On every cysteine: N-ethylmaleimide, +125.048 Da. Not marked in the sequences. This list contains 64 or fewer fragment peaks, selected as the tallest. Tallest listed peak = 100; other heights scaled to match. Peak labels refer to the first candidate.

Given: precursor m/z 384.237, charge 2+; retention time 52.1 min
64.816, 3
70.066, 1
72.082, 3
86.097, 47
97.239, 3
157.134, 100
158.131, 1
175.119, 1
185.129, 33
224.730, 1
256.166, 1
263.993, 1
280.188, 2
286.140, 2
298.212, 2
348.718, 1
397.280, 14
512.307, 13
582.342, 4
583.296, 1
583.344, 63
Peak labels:
- 298.21: y2+
- 397.28: y3+
- 512.31: y4+
- 348.72: y6++
- 185.13: b2+
- 256.17: b3+
- 583.34: b6+
- 157.13: a2+
- 286.14: ADV internal
- 72.08: immonium V
- 86.10: immonium L/I
Likeliest peptide: AIADVIR(+10.01) 0.99
PTMs: a heavy SILAC label on R7; Formula: C27[13C]6H60N6[15N]4O10; Calculated monoisotopic mass: 766.4577 Da; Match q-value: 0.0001; Protein match: T-complex protein 1 subunit gamma (CCT3, P48605); Measured neutral mass: 766.459 Da; Stretches of unproven order: none

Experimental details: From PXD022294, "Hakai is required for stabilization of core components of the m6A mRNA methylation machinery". Sample organism: Drosophila melanogaster. Conditions of this sample: strain: S2R+; material: cells; silac mix: Hakai knockdown (heavy) vs lacZ control knockdown (light), forward. The proteins underwent trypsin digestion. Instrument and fragmentation method: Q Exactive Plus, HCD.